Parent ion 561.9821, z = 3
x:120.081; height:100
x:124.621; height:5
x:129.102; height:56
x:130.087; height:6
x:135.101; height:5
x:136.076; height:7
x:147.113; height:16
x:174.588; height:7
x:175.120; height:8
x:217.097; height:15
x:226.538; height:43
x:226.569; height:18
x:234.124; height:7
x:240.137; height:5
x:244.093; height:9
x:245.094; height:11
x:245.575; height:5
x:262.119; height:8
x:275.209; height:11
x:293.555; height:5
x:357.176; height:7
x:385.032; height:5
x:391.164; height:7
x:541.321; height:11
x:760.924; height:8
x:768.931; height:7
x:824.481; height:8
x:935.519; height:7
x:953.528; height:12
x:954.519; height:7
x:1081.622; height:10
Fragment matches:
147.113: y1
275.209: y2
824.481: y7
953.528: y8
1081.622: y9
541.321: y9++
768.931: y13++
262.119: b2
391.164: b3
129.102: y1-H2O
130.087: y1-NH3
935.519: y8-H2O
245.094: b2-NH3
234.124: a2
244.093: internal NE
357.176: internal NEI
120.081: F immonium
Hits:
#1 FNEIVKETSTFIKK | 0.99
PTMs: none
Elemental formula: C78H126N18O23
Precursor error: +0.1 ppm
Share of listed intensity explained: 67%
Bonds covered: 8 of 13
Neutral mass: 1682.924 Da
Residues the ladder does not order: I4-V5, T8-I12

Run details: The sample material stems from Fomitopsis pinicola. Protein digestion was performed with trypsin. Measurements were performed with Orbitrap Exploris 480 as the instrument.